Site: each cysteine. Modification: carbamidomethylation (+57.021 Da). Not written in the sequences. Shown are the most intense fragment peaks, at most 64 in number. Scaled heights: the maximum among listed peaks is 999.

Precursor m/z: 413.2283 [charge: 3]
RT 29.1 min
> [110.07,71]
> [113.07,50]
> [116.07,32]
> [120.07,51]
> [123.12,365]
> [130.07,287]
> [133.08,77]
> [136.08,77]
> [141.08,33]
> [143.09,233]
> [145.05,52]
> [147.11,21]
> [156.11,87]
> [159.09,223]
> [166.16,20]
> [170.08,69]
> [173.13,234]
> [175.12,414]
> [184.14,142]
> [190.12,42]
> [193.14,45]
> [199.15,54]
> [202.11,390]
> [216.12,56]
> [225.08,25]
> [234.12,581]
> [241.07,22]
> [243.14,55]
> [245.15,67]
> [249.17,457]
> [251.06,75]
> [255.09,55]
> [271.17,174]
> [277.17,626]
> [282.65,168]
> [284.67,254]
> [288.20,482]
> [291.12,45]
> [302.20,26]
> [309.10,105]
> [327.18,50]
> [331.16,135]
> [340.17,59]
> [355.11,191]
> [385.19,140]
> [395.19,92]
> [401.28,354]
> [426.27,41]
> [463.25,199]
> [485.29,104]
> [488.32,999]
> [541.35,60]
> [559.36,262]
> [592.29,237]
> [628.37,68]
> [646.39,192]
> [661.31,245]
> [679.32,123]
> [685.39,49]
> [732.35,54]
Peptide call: (+26)-IHWESASLLR [0.90]
Modified residues: an acetaldehyde adduct on the N-terminus
Calculated monoisotopic mass: 1236.6615 Da
Precursor mass error: +1.3 ppm
Cleavages seen: 8 of 9
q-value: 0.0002
From protein: Complement C3 (C3, P01024)
Residues: 1311-1320
Protein's organism: Homo sapiens
Ion assignments:
- 175.12: y(1)
- 249.17: a(2)
- 277.17: b(2)
- 288.20: y(2)
- 331.16: b(5)-H2O²⁺
- 340.17: b(5)²⁺
- 401.28: y(3)
- 463.25: b(3)
- 488.32: y(4)
- 541.35: y(5)-H2O
- 559.36: y(5)
- 592.29: b(4)
- 628.37: y(6)-H2O
- 646.39: y(6)
- 661.31: b(5)-H2O
- 679.32: b(5)
- 732.35: b(6)-H2O

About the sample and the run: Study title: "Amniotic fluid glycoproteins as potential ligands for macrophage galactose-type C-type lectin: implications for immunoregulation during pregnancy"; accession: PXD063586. This one is from Homo sapiens. The study tests whether human amniotic fluid glycoproteins bind the macrophage galactose-type C-type lectin (MGL, CLEC10A), a possible immunoregulatory route during pregnancy. Amniotic fluid proteins were isolated by MGL pull-down and by the GalNAc-binding lectins WFL and VVL, and identified by LC-MS/MS. MGL-isolated proteins were also separated by gel into fractions. Sample details: material: amniotic fluid. Peptides were produced with trypsin as the protease. The instrument was Orbitrap Exploris 480.